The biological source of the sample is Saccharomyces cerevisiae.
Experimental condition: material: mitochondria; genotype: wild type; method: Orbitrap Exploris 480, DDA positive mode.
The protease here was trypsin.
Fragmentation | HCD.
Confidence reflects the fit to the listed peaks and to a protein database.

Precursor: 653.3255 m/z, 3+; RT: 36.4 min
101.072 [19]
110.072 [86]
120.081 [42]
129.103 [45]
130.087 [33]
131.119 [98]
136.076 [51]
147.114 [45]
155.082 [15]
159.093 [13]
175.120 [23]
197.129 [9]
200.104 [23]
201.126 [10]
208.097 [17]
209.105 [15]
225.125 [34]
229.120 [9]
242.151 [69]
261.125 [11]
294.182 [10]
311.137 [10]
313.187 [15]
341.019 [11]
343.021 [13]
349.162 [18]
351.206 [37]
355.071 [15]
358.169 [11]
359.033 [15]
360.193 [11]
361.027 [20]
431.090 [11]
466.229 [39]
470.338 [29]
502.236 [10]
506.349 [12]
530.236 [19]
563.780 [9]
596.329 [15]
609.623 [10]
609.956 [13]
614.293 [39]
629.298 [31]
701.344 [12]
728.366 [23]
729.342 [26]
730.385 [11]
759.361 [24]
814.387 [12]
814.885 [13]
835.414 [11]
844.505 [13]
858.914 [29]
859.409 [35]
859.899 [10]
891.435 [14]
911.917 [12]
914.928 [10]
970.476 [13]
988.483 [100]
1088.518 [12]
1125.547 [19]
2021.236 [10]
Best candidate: LQAQGTYAHPYVYN(deam)GFK [0.99]
Modifications: deamidation on N14
Calculated monoisotopic mass: 1956.9370 Da
Intensity explained: 60%
Backbone bonds with an ion: 12 of 16
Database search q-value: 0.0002
Protein match: Suppressor of aac2 lethality (SAL1, A6ZRZ7)
Residues: 482-498
Neutral mass: 1956.955 Da
Order not fixed by the main ion series: L1-Q2, G5-A8
Annotated peaks: y1 (147.114); y2 (294.182); y3 (351.206); y4 (466.229); y5 (629.298); y6 (728.366); y7 (891.435); y8 (988.483); y9 (1125.547); y13++ (759.361); y15++ (858.914); b2 (242.151); b3 (313.187); b9 (970.476); y1-H2O (129.103); y1-NH3 (130.087); y14-H2O++ (814.387); y14-NH3++ (814.885); b2-NH3 (225.125); int. QA (200.104); int. AH (209.105); int. PY (261.125); int. PYV (360.193); Q immonium (101.072); H immonium (110.072); F immonium (120.081); Y immonium (136.076); y15++ isotope (859.409)